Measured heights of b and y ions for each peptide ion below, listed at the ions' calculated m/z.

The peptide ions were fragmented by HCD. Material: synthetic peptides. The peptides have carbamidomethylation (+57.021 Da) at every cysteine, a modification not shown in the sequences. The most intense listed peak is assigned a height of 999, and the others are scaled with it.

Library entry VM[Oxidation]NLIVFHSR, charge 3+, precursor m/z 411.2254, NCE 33
175.119 / 735 <y1+>
200.109 / 130 <y3++>
247.111 / 172 <b2+>
262.151 / 291 <y2+>
273.643 / 171 <y4++>
361.154 / 207 <b3+>
399.210 / 671 <y3+>
474.238 / 109 <b4+>
546.278 / 899 <y4+>
645.347 / 999 <y5+>
758.431 / 492 <y6+>
871.515 / 79 <y7+>

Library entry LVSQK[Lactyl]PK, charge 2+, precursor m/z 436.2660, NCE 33
147.113 / 37 <y1+>
213.160 / 154 <b2+>
244.166 / 339 <y2+>
300.192 / 6 <b3+>
330.190 / 8 <y5++>
444.282 / 257 <y3+>
572.340 / 40 <y4+>
659.372 / 999 <y5+>
758.441 / 220 <y6+>

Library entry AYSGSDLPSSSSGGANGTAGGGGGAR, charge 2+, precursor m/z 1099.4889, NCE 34
175.119 / 114 <y1+>
303.178 / 30 <y3+>
322.140 / 46 <b3+>
417.220 / 45 <y5+>
474.242 / 41 <y6+>
531.263 / 123 <y7+>
602.300 / 116 <y8+>
694.304 / 46 <b7+>
703.348 / 61 <y9+>
752.840 / 79 <y19++>
760.370 / 104 <y10+>
874.413 / 154 <y11+>
945.450 / 58 <y12+>
1002.471 / 75 <y13+>
1059.493 / 125 <y14+>
1146.525 / 140 <y15+>
1233.557 / 197 <y16+>
1320.589 / 107 <y17+>
1407.621 / 96 <y18+>
1504.673 / 999 <y19+>
1617.758 / 40 <y20+>

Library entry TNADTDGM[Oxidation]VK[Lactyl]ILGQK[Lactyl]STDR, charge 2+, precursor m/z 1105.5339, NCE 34
175.119 / 479 <y1+>
216.098 / 189 <b2+>
478.226 / 350 <y4+>
863.422 / 806 <y7+>
976.506 / 999 <y8+>
1089.590 / 490 <y9+>
1289.706 / 611 <y10+>

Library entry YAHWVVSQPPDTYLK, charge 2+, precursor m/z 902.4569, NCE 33
147.113 / 83 <y1+>
260.197 / 73 <y2+>
372.167 / 766 <b3+>
423.260 / 50 <y3+>
486.240 / 9 <b8++>
524.308 / 140 <y4+>
558.246 / 277 <b4+>
639.335 / 27 <y5+>
657.314 / 246 <b5+>
736.388 / 85 <y6+>
756.383 / 124 <b6+>
785.407 / 62 <y13++>
833.440 / 999 <y7+>
843.415 / 45 <b7+>
961.499 / 22 <y8+>
971.473 / 112 <b8+>
1048.531 / 195 <y9+>
1068.526 / 17 <b9+>
1147.599 / 237 <y10+>
1246.668 / 237 <y11+>
1381.654 / 8 <b12+>
1432.747 / 131 <y12+>
1544.717 / 9 <b13+>
1569.806 / 8 <y13+>

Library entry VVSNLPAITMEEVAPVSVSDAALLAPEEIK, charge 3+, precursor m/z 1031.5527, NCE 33
147.113 / 381 <y1+>
199.144 / 106 <b2+>
260.197 / 364 <y2+>
286.176 / 36 <b3+>
389.239 / 80 <y3+>
400.219 / 76 <b4+>
513.303 / 392 <b5+>
518.282 / 28 <y4+>
610.356 / 17 <b6+>
615.335 / 999 <y5+>
681.393 / 57 <b7+>
686.372 / 681 <y6+>
794.477 / 171 <b8+>
799.456 / 351 <y7+>
819.951 / 23 <y16++>
895.525 / 49 <b9+>
912.540 / 239 <y8+>
983.577 / 192 <y9+>
1026.565 / 19 <b10+>
1054.614 / 122 <y10+>
1155.608 / 52 <b11+>
1169.641 / 111 <y11+>
1256.673 / 325 <y12+>
1284.650 / 120 <b12+>
1355.742 / 103 <y13+>
1383.719 / 39 <b13+>
1442.774 / 182 <y14+>
1454.756 / 110 <b14+>
1541.842 / 42 <y15+>
1638.895 / 247 <y16+>
1709.932 / 51 <y17+>

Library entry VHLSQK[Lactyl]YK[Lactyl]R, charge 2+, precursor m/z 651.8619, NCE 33
175.119 / 145 <y1+>
237.135 / 719 <b2+>
350.219 / 245 <b3+>
375.235 / 32 <y2+>
437.251 / 13 <b4+>
538.298 / 56 <y3+>
565.309 / 13 <b5+>
602.328 / 348 <y8++>
738.414 / 83 <y4+>
765.425 / 17 <b6+>
866.473 / 98 <y5+>
928.489 / 11 <b7+>
953.505 / 782 <y6+>
1066.589 / 999 <y7+>
1128.605 / 8 <b8+>
1203.648 / 16 <y8+>

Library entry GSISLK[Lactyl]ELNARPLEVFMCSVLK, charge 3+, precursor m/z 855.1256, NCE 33
145.061 / 90 <b2+>
147.113 / 999 <y1+>
258.145 / 223 <b3+>
260.197 / 382 <y2+>
345.177 / 196 <b4+>

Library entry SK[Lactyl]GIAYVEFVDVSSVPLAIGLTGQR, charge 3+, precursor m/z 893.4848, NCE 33
173.092 / 9 <b3++>
175.119 / 67 <y1+>
288.155 / 47 <b2+>
345.177 / 62 <b3+>
360.199 / 40 <y3+>
396.219 / 11 <b7++>
458.261 / 37 <b4+>
460.740 / 37 <b8++>
461.247 / 60 <y4+>
513.309 / 63 <y10++>
529.298 / 25 <b5+>
534.274 / 68 <b9++>
574.331 / 31 <y5+>
583.808 / 34 <b10++>
631.352 / 176 <y6+>
692.361 / 52 <b6+>
744.436 / 92 <y7+>
791.430 / 78 <b7+>
815.473 / 142 <y8+>
920.472 / 146 <b8+>
928.557 / 39 <y9+>
1025.610 / 999 <y10+>
1067.541 / 71 <b9+>
1124.679 / 54 <y11+>
1166.609 / 45 <b10+>
1211.711 / 61 <y12+>
1281.636 / 102 <b11+>
1298.743 / 94 <y13+>
1380.705 / 19 <b12+>
1397.811 / 15 <y14+>
1512.838 / 19 <y15+>

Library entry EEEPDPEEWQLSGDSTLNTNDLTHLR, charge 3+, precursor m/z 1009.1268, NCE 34
175.119 / 918 <y1+>
259.092 / 611 <b2+>
288.203 / 311 <y2+>
388.135 / 133 <b3+>
425.262 / 340 <y3+>
526.310 / 477 <y4+>
639.394 / 685 <y5+>
754.421 / 238 <y6+>
868.464 / 496 <y7+>
969.511 / 600 <y8+>
1083.554 / 999 <y9+>
1196.638 / 400 <y10+>
1297.686 / 158 <y11+>
1319.623 / 124 <y23++>
1384.718 / 421 <y12+>
1499.745 / 127 <y13+>
1556.766 / 253 <y14+>
1643.798 / 407 <y15+>
1756.882 / 367 <y16+>

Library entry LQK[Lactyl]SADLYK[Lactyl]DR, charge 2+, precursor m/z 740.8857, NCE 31
175.119 / 645 <y1+>
242.150 / 469 <b2+>
290.146 / 110 <y2+>
442.266 / 260 <b3+>
476.740 / 29 <y7++>
490.262 / 236 <y3+>
520.256 / 17 <y8++>
529.298 / 64 <b4+>
620.314 / 99 <y9++>
653.325 / 301 <y4+>
684.344 / 85 <y10++>
715.362 / 39 <b6+>
766.409 / 464 <y5+>
828.446 / 16 <b7+>
952.473 / 416 <y7+>
1039.505 / 999 <y8+>
1239.622 / 882 <y9+>

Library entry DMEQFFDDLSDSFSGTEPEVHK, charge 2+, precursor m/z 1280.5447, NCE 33
147.113 / 233 <y1+>
247.075 / 574 <b2+>
284.172 / 512 <y2+>
376.117 / 712 <b3+>
383.240 / 390 <y3+>
504.176 / 390 <b4+>
609.336 / 999 <y5+>
651.244 / 365 <b5+>
839.426 / 143 <y7+>
896.447 / 241 <y8+>
983.479 / 400 <y9+>
1217.580 / 384 <y11+>
1419.639 / 401 <y13+>
1532.723 / 219 <y14+>

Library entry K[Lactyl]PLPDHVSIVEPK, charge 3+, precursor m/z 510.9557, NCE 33
147.113 / 137 <y1+>
244.166 / 999 <y2+>
298.176 / 91 <b2+>
373.208 / 54 <y3+>
380.703 / 289 <b6++>
411.260 / 336 <b3+>
430.237 / 99 <b7++>
454.764 / 151 <y8++>
472.277 / 66 <y4+>
473.753 / 186 <b8++>
508.313 / 15 <b4+>
512.277 / 43 <y9++>
530.295 / 36 <b9++>
560.803 / 408 <y10++>
579.830 / 14 <b10++>
585.361 / 55 <y5+>
617.346 / 98 <y11++>
623.340 / 345 <b5+>
644.351 / 11 <b11++>
665.872 / 67 <y12++>
672.393 / 456 <y6+>
760.399 / 207 <b6+>
771.461 / 139 <y7+>
859.467 / 44 <b7+>
908.520 / 53 <y8+>
946.499 / 32 <b8+>
1023.547 / 50 <y9+>
1059.583 / 53 <b9+>
1120.600 / 164 <y10+>
1158.652 / 17 <b10+>

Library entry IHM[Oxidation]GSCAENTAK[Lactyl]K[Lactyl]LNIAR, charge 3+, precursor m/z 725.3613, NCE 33
175.119 / 307 <y1+>
246.156 / 273 <y2+>
251.150 / 225 <b2+>
359.240 / 179 <y3+>
393.745 / 61 <y6++>
398.186 / 52 <b3+>
455.207 / 23 <b4+>
473.283 / 521 <y4+>
493.803 / 151 <y7++>
529.322 / 25 <y8++>
542.239 / 20 <b5+>
586.367 / 753 <y5+>
786.483 / 926 <y6+>
986.599 / 999 <y7+>
1057.636 / 511 <y8+>
1158.684 / 121 <y9+>
1272.727 / 89 <y10+>
1401.770 / 25 <y11+>